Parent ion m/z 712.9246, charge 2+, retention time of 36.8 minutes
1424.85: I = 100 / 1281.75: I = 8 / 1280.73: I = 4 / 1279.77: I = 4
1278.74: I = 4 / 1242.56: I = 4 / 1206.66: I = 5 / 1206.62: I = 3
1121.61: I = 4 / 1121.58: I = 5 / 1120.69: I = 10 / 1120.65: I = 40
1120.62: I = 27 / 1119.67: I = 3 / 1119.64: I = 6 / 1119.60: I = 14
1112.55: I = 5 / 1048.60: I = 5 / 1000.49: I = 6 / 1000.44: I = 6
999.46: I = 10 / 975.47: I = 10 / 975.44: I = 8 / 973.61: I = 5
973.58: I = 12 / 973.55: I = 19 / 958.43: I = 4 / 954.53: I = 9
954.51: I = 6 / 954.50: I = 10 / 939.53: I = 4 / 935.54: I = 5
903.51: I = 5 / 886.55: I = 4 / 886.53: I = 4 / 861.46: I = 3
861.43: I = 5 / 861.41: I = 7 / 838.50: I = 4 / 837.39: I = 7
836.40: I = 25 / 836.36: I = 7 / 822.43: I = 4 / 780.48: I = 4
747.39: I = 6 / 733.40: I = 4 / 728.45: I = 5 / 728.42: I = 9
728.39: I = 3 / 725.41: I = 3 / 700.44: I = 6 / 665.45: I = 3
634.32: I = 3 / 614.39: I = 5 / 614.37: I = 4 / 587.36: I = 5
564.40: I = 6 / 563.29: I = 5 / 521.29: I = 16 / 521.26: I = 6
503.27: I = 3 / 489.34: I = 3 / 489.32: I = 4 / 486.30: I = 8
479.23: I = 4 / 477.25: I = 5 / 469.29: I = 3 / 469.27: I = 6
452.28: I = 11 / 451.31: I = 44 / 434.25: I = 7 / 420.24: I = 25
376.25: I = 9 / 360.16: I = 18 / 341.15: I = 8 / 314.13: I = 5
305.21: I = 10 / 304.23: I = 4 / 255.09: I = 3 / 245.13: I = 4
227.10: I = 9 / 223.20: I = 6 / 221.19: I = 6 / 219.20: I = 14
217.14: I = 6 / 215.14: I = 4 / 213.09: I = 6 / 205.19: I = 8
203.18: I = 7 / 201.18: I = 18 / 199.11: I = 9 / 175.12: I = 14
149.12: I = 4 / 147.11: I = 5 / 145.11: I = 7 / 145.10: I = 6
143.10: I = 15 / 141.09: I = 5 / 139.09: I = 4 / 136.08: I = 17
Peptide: (+304.21)-FSSVLTPTLR
Match confidence: 0.90
Next best: -
PTMs: an iTRAQ 8-plex tag on the N-terminus | Precursor error: +0.3 ppm | Bonds covered: 6 of 9 | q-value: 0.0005 | Precursor neutral mass: 1423.835 Da
Annotation: 175.12 y1, 305.21 intact tag, 452.28 b1, 486.30 y4, 587.36 y5, 700.44 y6, 725.41 b4, 838.50 b5, 886.53 y8, 973.58 y9, 1119.64 b8-H2O, 1424.85 p
Probable co-eluting peptide: (+304.21)-EEASDYLELDTIK(+304.21) [z=3] - 564.40 y2, 665.45 y3, 780.48 y4, 999.46 b6, 1112.55 b7

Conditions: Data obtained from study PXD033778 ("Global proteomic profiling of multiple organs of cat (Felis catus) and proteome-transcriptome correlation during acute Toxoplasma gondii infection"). The sample was prepared from Felis catus. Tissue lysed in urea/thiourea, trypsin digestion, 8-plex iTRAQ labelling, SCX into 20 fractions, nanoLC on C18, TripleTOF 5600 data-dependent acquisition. The sample: time: 7 days post-infection. Protease used: trypsin. MS instrument: TripleTOF 5600.